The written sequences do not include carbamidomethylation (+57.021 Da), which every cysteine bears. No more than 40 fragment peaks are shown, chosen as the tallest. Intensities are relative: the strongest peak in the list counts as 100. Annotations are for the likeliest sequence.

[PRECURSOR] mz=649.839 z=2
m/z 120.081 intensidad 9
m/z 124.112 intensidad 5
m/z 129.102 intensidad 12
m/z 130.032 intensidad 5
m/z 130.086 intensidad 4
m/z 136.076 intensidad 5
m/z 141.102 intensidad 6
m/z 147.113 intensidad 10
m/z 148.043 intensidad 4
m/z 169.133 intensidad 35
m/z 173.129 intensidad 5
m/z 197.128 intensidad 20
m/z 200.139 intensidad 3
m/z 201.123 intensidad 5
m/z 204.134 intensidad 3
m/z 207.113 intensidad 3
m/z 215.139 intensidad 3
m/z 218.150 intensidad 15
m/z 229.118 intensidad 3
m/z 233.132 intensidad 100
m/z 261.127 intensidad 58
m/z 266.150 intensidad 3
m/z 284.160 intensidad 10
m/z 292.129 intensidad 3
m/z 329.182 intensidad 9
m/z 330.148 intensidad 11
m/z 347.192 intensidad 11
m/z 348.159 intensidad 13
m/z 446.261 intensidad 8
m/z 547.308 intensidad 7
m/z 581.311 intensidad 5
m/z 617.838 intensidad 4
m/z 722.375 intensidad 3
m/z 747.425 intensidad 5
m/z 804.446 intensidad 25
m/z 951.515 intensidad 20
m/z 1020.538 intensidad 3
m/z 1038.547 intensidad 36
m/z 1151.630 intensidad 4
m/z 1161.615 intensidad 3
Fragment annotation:
y1: 147.113
y2: 218.150
y3: 347.192
y4: 446.261
y5: 547.308
y7: 747.425
y8: 804.446
y9: 951.515
y10: 1038.547
y11: 1151.630
b2: 261.127
b3: 348.159
y1-18: 129.102
y1-17: 130.086
y2-18: 200.139
y2-17: 201.123
y3-18: 329.182
y10-18: 1020.538
b2-64: 197.128
b3-64: 284.160
b3-18: 330.148
a2: 233.132
precursor-64(2+): 617.838
int(VE): 229.118
int(SFG): 292.129
imm(F): 120.081
Hits:
1) M[+15.9949]LSFGVTTVEAK | confident, 99%
Modified residues: oxidation on M1
Elemental formula: C57H95N13O19S
Explained intensity: 82%
Bonds covered: 10 of 11
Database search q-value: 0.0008
Source protein: Imidazolonepropionase (hutI, A0A1H3AAN3)
Organism: Tepidimicrobium xylanilyticum
Specificity: one end was not made by the enzyme

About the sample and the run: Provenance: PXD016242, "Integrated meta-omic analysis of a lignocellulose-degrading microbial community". Sample conditions: organism: SEM1b microbial consortium (Ruminiclostridium thermocellum, Coprothermobacter proteolyticus, Methanothermobacter thermautotrophicus and others); material: cells from culture; medium: spruce cellulose medium; time: 38 h. Peptides were produced with trypsin as the protease. MS instrument: Q Exactive | fragmentation: HCD.